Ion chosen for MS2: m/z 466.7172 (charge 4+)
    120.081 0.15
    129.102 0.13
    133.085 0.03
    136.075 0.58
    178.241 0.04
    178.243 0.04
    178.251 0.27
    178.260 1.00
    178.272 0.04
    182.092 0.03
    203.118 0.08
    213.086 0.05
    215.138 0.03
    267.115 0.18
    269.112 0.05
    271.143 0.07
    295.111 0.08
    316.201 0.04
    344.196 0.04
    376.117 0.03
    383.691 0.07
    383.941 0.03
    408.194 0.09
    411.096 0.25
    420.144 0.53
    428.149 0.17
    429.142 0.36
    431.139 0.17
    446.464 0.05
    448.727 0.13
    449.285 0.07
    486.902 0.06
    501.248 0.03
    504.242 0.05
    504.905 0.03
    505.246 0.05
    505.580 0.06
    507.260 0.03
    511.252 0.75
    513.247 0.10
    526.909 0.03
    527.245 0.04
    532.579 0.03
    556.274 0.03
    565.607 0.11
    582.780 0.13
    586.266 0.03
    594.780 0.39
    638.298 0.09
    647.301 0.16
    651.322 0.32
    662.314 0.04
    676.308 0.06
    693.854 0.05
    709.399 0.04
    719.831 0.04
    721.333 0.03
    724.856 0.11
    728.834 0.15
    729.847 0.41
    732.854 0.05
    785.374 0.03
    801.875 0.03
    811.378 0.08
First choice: M[+15.9949]FLYEYARRHPDYS
Reliability: 90%
Next best: none
Mods: oxidation on M1
Molecular formula: C85H118N22O24S
Precursor error: -0.7 ppm
Explained intensity: 22%
Neutral mass: 1862.840 Da
Fragment matches:
- imm F, 120.08
- imm Y, 136.08
- a2, 267.12
- y2, 269.11
- b2, 295.11
- b3-CH4SO, 344.20
- b3, 408.19
- y8++, 501.25
- b4-CH4SO, 507.26
- b12+++, 532.58
- y9++, 582.78
- y10-H2O++, 638.30
- y10++, 647.30
- y11-H2O++, 719.83
- y11++, 728.83
- y12++, 785.37

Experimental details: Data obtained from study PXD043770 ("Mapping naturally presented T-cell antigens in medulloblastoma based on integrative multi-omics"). The sample was obtained from Homo sapiens. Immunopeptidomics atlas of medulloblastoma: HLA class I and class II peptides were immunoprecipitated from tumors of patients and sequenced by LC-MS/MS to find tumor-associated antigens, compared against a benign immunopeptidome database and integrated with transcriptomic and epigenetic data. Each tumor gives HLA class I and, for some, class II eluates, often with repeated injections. Tissue lysed in CHAPS buffer; HLA-I (W6/32) and HLA-II (Tü39/L243) immunoaffinity purification, TFA elution, ultrafiltration; some ZipTip C18 desalted, others direct injection; label-free DDA on Orbitrap Fusion Lumos. Sample conditions: material: brain tumor tissue; clinical group: medulloblastoma; extract: HLA class II immunoprecipitation (Tü39 and L243). Enzyme field: none; sample not digested. How were the spectra acquired? On Orbitrap Fusion Lumos, using HCD.